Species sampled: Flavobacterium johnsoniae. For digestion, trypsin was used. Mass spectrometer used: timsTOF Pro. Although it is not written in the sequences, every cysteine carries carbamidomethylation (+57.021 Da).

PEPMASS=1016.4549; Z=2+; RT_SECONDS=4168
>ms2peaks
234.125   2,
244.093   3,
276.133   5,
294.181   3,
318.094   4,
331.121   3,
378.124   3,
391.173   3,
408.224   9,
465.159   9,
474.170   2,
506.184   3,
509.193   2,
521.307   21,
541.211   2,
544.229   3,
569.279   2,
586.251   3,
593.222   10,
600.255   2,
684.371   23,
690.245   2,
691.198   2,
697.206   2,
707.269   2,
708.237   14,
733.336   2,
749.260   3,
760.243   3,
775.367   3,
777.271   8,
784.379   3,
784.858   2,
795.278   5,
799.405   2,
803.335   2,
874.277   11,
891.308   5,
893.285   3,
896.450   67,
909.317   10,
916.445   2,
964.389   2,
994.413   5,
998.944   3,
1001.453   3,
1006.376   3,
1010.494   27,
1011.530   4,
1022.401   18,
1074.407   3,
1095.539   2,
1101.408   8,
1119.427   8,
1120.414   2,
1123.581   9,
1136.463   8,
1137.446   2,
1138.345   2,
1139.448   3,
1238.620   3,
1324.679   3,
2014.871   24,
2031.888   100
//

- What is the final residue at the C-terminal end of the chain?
  That is lysine (K).

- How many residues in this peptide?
  Peptide length = 17 residues.

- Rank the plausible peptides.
  SDDFQDSNLNPDYLNFK
ID confidence: confident, 99%

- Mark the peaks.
  m/z 294.18: y2
m/z 408.22: y3
m/z 521.31: y4
m/z 684.37: y5
m/z 799.41: y6
m/z 896.45: y7
m/z 1010.49: y8
m/z 1123.58: y9
m/z 784.38: y13++
m/z 318.09: b3
m/z 465.16: b4
m/z 593.22: b5
m/z 708.24: b6
m/z 795.28: b7
m/z 909.32: b8
m/z 1022.40: b9
m/z 1136.46: b10
m/z 775.37: y13-H2O++
m/z 690.25: b6-H2O
m/z 777.27: b7-H2O
m/z 891.31: b8-H2O
m/z 1119.43: b10-NH3
m/z 994.41: a9
m/z 2031.89: precursor
m/z 244.09: int(QD)
m/z 276.13: int(FQ)
m/z 506.18: int(DDFQ)

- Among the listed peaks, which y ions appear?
  y2, y3, y4, y5, y6, y7, y8, y9 and y13.